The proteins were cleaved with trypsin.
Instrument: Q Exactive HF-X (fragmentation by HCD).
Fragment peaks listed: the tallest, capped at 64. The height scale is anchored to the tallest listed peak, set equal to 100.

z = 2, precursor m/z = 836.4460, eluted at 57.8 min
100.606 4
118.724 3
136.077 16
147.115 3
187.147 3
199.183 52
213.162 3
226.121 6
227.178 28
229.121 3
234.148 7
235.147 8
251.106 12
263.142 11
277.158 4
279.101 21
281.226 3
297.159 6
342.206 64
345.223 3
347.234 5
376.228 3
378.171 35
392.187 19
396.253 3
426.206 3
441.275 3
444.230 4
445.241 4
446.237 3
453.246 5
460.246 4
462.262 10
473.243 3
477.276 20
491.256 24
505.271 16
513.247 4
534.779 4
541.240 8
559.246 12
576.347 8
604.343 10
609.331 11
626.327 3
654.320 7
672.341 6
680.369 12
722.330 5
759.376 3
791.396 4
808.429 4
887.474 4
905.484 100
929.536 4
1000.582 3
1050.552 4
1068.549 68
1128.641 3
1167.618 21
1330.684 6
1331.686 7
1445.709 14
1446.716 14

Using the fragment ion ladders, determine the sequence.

Converting the precursor at m/z 836.4460 (2+) to neutral mass gives 1670.877 Da.

The y ions, taken from the C-terminus, build up from water plus a proton (19.018):
y1 147.115: +128.097 = K
y2 234.148: +87.033 = S
y3 347.234: +113.086 = L/I
y4 462.262: +115.028 = D
y5 609.331: +147.069 = F
y6 680.369: +71.038 = A
y7 808.429: +128.060 = Q
y8 905.484: +97.055 = P
y9 1068.549: +163.065 = Y
y10 1167.618: +99.069 = V
y11 1330.684: +163.066 = Y
y12 1445.709: +115.025 = D
The gap from the last y ion to the whole peptide (MH+) is 226.18, which corresponds to tentatively L/I + L/I

For the b series, read from the N-terminus and start from a proton (1.007):
b2 227.178: +226.171 = tentatively L/I + L/I
b3 342.206: +115.028 = D
b4 505.271: +163.065 = Y
b5 604.343: +99.072 = V

Putting the steps together: [226.171 Da]DYVYPQAFDLSK. This is not a full sequence. Read L as L or I.

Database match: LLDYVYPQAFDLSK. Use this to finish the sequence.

Gap 226.171 -> LL (226.168)
Calculated mass 1670.856 Da; observed 1670.877 Da.

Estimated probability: 0.99
Identified fragments: 136.077 imm. Y, 147.115 y1, 199.183 a2, 226.121 int PQ, 227.178 b2, 229.121 int LD, 234.148 y2, 235.147 int YV-28, 251.106 int DY-28, 263.142 int YV, 279.101 int DY, 297.159 int PQA, 342.206 b3, 347.234 y3, 378.171 int DYV, 392.187 int LDY, 426.206 int YVY, 444.230 int PQAF, 453.246 y8^2+, 462.262 y4, 477.276 a4, 491.256 int LDYV, 505.271 b4, 534.779 y9^2+, 541.240 int DYVY, 576.347 a5, 604.343 b5, 609.331 y5, 672.341 int PQAFDL, 680.369 y6, 791.396 y7-17, 808.429 y7, 887.474 y8-18, 905.484 y8, 1068.549 y9, 1167.618 y10, 1330.684 y11, 1331.686 y11 isotope, 1445.709 y12, 1446.716 y12 isotope